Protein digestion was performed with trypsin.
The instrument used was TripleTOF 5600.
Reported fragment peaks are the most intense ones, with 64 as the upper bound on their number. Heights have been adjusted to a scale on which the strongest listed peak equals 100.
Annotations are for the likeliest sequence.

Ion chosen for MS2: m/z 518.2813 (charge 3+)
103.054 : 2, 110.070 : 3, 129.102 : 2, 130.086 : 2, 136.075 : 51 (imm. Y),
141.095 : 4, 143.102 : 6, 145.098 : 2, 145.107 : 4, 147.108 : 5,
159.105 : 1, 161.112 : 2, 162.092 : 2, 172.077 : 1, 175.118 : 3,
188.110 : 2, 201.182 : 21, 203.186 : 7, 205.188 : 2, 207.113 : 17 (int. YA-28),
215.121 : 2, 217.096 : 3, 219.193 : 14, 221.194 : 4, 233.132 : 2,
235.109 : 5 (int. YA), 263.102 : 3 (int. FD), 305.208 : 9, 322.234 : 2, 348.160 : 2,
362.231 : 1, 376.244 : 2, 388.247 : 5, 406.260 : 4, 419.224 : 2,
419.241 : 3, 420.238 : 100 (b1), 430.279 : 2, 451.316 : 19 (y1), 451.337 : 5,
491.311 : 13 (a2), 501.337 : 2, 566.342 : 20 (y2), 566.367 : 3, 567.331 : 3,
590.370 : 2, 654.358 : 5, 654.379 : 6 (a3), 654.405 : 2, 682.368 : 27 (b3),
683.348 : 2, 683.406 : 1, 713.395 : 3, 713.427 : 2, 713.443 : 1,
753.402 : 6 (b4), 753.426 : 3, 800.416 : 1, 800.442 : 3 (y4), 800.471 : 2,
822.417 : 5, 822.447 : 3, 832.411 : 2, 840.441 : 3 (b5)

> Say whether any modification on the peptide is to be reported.
Yes. On the peptide: an iTRAQ 8-plex tag on the N-terminus and an iTRAQ 8-plex tag on K8.

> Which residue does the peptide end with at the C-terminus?
K, lysine.

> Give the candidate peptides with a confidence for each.
(itraq8)-DVYASFDK(itraq8) [90%]

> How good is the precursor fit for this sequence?
m/z calculated: 518.2871. Resulting error: -11.2 ppm.

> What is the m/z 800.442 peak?
The peak at m/z 800.442 is y4: the last 4 residues (SFDK), charge 1+.

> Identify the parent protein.
ubiquitinyl hydrolase 1 (Ahy_A07g031608, A0A445C4I0), residues 345 to 352; number of other genes with the same peptide: 1.

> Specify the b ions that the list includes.
b1, b3, b4 and b5.